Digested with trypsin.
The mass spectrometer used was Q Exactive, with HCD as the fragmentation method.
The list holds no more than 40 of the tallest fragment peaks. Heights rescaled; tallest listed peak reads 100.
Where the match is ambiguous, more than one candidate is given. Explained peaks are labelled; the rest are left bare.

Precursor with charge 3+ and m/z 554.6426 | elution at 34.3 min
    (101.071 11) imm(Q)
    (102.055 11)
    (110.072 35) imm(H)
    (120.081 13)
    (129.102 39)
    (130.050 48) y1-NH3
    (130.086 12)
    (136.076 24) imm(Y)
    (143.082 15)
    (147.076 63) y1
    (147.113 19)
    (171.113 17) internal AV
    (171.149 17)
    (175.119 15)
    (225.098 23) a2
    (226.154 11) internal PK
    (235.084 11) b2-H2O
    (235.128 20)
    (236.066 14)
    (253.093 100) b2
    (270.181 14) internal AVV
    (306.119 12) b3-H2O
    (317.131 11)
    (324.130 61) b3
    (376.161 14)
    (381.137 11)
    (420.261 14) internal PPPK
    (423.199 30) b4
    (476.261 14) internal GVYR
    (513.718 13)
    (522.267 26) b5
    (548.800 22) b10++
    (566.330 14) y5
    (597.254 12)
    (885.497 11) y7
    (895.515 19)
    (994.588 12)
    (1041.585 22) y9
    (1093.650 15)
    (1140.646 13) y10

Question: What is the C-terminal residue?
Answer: Glutamine, Q.

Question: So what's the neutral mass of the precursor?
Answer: The expression (m/z − 1.00728) × 3 evaluates to 1660.906 Da.

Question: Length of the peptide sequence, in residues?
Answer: Residues: 15.

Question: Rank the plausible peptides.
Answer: {"DHAVVVGVYRPPPKQ": "firm, 99%"}

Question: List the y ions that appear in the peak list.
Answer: y1, y5, y7, y9 and y10.